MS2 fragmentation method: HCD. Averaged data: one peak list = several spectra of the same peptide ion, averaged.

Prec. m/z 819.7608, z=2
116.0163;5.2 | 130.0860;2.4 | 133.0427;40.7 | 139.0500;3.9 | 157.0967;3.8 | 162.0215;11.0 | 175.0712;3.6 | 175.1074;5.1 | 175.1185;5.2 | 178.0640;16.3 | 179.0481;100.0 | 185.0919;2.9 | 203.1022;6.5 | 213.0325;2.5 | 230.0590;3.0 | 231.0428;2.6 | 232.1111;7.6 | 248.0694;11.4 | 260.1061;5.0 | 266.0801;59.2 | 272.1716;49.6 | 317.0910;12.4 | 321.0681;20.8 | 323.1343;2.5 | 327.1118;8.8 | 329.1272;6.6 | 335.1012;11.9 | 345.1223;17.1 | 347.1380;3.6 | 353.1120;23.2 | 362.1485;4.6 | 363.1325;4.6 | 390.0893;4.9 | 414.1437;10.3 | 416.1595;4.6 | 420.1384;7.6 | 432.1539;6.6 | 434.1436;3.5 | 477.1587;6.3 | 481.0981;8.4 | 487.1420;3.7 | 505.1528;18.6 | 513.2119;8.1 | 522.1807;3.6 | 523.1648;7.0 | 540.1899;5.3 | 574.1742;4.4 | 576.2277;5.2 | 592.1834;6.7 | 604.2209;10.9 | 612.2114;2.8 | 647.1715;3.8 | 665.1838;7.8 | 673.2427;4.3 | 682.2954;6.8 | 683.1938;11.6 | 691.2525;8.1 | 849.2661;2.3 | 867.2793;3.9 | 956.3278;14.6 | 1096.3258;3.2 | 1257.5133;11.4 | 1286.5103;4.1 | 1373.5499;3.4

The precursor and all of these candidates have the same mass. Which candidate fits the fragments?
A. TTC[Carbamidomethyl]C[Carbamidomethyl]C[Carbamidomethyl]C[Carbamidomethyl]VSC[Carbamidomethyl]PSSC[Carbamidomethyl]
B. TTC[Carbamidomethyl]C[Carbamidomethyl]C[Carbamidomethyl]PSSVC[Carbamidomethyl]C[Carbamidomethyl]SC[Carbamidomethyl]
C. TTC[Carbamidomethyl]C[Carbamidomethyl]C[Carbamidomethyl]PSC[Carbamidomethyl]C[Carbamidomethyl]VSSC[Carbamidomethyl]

Chosen: C (TTC[Carbamidomethyl]C[Carbamidomethyl]C[Carbamidomethyl]PSC[Carbamidomethyl]C[Carbamidomethyl]VSSC[Carbamidomethyl]). Counting the matched b and y ions gives 8 for A, 8 for B and 10 for C.

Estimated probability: 0.99
Interpreted peaks: 179.0481 is y1+ +C[Carbamidomethyl], 266.0801 is y2+ +S, 353.1120 is y3+ +S, 612.2114 is y5+ +C[Carbamidomethyl]V, 956.3278 is y8+ +PSC[Carbamidomethyl], 203.1022 is b2+ +TT, 363.1325 is b3+ +C[Carbamidomethyl], 523.1648 is b4+ +C[Carbamidomethyl], 683.1938 is b5+ +C[Carbamidomethyl], 867.2793 is b7+ +PS, 248.0694 is y2-H2O+, 335.1012 is y3-H2O+, 185.0919 is b2-H2O+, 345.1223 is b3-H2O+, 505.1528 is b4-H2O+, 665.1838 is b5-H2O+, 849.2661 is b7-H2O+, 175.1074 is a2+, 175.0712 is int. SS, 232.1111 is int. C[Carbamidomethyl]V-CO, 260.1061 is int. C[Carbamidomethyl]V, 321.0681 is int. C[Carbamidomethyl]C[Carbamidomethyl], 329.1272 is int. C[Carbamidomethyl]VS-H2O, 347.1380 is int. C[Carbamidomethyl]VS, 420.1384 is int. C[Carbamidomethyl]C[Carbamidomethyl]V, 481.0981 is int. C[Carbamidomethyl]C[Carbamidomethyl]C[Carbamidomethyl], 604.2209 is int. PSC[Carbamidomethyl]C[Carbamidomethyl]V, 691.2525 is int. PSC[Carbamidomethyl]C[Carbamidomethyl]VS, 133.0427 is imm. C(cam)